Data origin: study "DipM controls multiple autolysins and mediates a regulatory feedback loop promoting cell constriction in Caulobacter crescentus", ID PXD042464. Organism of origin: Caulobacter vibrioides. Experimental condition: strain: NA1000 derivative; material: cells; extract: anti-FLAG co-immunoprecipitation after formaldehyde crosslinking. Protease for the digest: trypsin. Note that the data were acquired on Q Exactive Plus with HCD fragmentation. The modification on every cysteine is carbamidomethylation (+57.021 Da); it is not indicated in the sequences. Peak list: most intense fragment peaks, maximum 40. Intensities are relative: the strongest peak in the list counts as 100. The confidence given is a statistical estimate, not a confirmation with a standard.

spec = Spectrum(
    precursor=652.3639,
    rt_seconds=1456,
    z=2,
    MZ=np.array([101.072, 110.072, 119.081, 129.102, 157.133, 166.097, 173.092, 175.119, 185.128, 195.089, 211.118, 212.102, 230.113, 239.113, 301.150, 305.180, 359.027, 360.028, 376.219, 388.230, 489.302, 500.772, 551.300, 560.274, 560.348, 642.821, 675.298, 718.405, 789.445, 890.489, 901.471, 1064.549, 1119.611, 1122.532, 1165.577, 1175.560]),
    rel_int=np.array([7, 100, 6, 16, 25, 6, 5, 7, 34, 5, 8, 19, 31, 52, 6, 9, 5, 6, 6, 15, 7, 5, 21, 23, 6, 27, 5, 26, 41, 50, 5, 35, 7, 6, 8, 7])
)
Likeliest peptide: LATQTASAALASAK
Probability correct: 99%
Modifications: none
Chemical formula: C55H98N16O20
Calculated monoisotopic mass: 1302.7143 Da
Error: -0.8 ppm
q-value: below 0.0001
From protein: Multidrug resistance efflux pump (CCNA_02174, A0A0H3CA08)
Position in protein: 102-115
Stretches of unproven order: L1-A2, T3-Q4, S7-A8, S12-K14
Peak labels: immonium Q = 101.072, y(1)-H2O = 129.102, a(2) = 157.133, b(2) = 185.128, ASA-H2O internal = 212.102, ASA internal = 230.113, ATQ internal = 301.150, y(3) = 305.180, y(4) = 376.219, y(5) = 489.302, y(11)-H2O²⁺ = 500.772, y(12)-H2O²⁺ = 551.300, y(6) = 560.348, y(8) = 718.405, y(9) = 789.445, y(10) = 890.489, y(12) = 1119.611
Looks chimeric with: HTYLLDGDNVR (2+, m/z 651.83): y(1) = 175.119, b(2) = 239.113, y(3) = 388.230, y(5) = 560.274, y(8) = 901.471, y(10) = 1165.577